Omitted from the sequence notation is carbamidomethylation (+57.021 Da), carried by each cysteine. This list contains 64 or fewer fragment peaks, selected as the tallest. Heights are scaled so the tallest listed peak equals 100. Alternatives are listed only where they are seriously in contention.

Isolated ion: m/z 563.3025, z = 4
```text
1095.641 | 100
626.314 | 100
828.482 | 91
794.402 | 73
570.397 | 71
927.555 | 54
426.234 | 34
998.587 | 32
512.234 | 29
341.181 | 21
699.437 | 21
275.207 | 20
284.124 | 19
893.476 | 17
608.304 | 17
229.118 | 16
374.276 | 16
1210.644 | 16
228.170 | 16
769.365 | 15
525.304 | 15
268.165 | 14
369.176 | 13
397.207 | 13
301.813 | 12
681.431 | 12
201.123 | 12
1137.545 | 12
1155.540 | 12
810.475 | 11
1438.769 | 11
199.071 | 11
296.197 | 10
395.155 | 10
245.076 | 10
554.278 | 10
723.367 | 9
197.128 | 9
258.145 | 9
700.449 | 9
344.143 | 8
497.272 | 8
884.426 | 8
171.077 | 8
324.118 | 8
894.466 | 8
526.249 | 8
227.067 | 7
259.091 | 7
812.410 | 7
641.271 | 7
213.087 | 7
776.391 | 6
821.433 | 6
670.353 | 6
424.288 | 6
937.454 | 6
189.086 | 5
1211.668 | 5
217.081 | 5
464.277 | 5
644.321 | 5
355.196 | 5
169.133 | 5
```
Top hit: ESAVKEPAVEDPAVEEPVVKK, probability 99%
Modified residues: none; Calculated mass: 2249.1791 Da; Precursor mass error: +0.8 ppm; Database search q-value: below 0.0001; Species: Sordaria macrospora; Measured neutral mass: 2249.181 Da; Order not shown by the fragments: E1-S2, A3-K5, P7-A8, P17-V18
Peak assignments:
275.207,y2
374.276,y3
570.397,y5
699.437,y6
828.482,y7
927.555,y8
464.277,y8++
998.587,y9
1095.641,y10
1210.644,y11
670.353,y12++
1438.769,y13
217.081,b2
258.145,b5++
644.321,b6
812.410,b8
1155.540,b11
776.391,b15++
681.431,y6-H2O
810.475,y7-H2O
199.071,b2-H2O
369.176,b4-H2O
497.272,b5-H2O
626.314,b6-H2O
723.367,b7-H2O
794.402,b8-H2O
893.476,b9-H2O
894.466,b9-NH3
1137.545,b11-H2O
189.086,a2
169.133,int(PV-CO)
197.128,int(PV)
201.123,int(VE-CO)
213.087,int(DP)
227.067,int(ED-H2O)
228.170,int(VK)
229.118,int(VE)
245.076,int(ED)
259.091,int(EE)
268.165,int(PAV)
284.124,int(DPA)
296.197,int(PVV)
344.143,int(VED)
355.196,int(KEP)
397.207,int(EPAV)
424.288,int(PVVK)
426.234,int(KEPA)
512.234,int(PAVED)
526.249,int(PAVEE)

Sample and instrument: Source organism: Sordaria macrospora. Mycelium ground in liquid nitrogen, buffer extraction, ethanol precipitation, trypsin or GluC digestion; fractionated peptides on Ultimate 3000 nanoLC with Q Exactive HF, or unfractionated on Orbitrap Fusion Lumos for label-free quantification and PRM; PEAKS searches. Recorded for this sample: strain: R19027 (wild type); genotype: wild type; genome: PRJNA391581; material: mycelium; time: 7 days; medium: BMM liquid medium; method: trypsin digestion, pH 8. The enzyme used for digestion was trypsin.